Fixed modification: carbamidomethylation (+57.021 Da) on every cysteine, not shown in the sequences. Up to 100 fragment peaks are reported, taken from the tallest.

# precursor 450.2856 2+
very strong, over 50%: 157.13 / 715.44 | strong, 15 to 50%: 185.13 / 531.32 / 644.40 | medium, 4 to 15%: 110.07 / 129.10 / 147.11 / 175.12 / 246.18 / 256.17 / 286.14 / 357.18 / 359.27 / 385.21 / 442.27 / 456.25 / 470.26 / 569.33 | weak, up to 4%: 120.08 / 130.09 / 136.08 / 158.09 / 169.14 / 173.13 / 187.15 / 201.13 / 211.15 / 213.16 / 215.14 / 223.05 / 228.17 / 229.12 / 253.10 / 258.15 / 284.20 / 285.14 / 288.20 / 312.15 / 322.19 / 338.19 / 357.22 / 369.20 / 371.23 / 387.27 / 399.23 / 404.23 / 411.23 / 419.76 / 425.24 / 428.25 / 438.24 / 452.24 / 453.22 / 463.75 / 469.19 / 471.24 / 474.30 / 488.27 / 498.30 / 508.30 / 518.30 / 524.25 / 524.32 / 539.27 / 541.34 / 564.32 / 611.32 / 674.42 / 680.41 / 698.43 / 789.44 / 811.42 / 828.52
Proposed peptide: AIAIGDLVK (99%)
Elemental formula: C41H74N10O12 | Monoisotopic mass: 898.5488 Da | Error: +8.7 ppm | Explained intensity: 75% | Bonds covered: 8 of 8 | Neutral mass: 898.557 Da | Residues whose order the peaks leave open: none
Fragment assignments: 129.10 (y1-H2O); 130.09 (y1-NH3); 147.11 (y1); 157.13 (a2); 185.13 (b2); 201.13 (int(DL-CO)); 213.16 (int(LV)); 228.17 (a3); 229.12 (int(DL)); 246.18 (y2); 256.17 (b3); 286.14 (int(IGD)); 357.18 (int(AIGD)); 359.27 (y3); 385.21 (int(GDLV)); 399.23 (int(IGDL)); 474.30 (y4); 531.32 (y5); 644.40 (y6); 715.44 (y7); 828.52 (y8)

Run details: Sample origin: Homo sapiens. Fragmentation mode: HCD.